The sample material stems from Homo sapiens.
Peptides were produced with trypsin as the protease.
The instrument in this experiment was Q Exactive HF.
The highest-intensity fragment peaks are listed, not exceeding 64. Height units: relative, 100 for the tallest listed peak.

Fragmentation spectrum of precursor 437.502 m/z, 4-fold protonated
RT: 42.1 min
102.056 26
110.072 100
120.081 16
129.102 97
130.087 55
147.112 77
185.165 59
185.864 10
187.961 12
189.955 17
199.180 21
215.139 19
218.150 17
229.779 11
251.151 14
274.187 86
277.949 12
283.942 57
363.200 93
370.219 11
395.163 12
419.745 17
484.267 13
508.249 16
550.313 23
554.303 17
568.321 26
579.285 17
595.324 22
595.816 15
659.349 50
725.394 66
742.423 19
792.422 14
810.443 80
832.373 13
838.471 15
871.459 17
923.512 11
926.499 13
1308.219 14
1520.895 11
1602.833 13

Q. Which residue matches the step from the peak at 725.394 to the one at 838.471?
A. The residue matching the gap of 113.077 is leucine or isoleucine (L/I), residue mass 113.084.

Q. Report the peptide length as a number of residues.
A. The peptide is 15 residues long.

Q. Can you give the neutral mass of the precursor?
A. 1745.979 Da, calculated as (m/z − 1.00728) × 4.

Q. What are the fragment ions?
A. 147.112 -> y1; 218.150 -> y2; 725.394 -> y6; 363.200 -> y6(2+); 838.471 -> y7; 419.745 -> y7(2+); 484.267 -> y8(2+); 370.219 -> b3; 554.303 -> b5; 129.102 -> y1-18; 130.087 -> y1-17; 792.422 -> b14-17(2+); 508.249 -> int IHEQ; 102.056 -> imm E; 110.072 -> imm H

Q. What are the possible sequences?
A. VNRPSLLEIHEQLAK (99%)

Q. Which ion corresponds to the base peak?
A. m/z 110.072 is imm H: the immonium ion of histidine.